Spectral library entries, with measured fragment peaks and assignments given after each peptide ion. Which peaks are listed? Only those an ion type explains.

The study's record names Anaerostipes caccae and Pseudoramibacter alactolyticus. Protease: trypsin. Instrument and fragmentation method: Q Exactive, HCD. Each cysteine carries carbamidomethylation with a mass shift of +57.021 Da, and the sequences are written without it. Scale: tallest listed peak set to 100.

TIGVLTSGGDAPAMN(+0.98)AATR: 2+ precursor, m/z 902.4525
```text
	171.11 = 27 "IG internal"
	175.12 = 18 "y1"
	187.14 = 29 "a2"
	215.14 = 37 "b2"
	272.16 = 40 "b3"
	371.23 = 35 "b4"
	418.24 = 53 "y4"
	832.40 = 32 "y8"
	1075.49 = 32 "y11"
	1132.51 = 58 "y12"
	1219.55 = 57 "y13"
	1320.59 = 100 "y14"
	1433.67 = 50 "y15"
```
Confidence in the match: 98%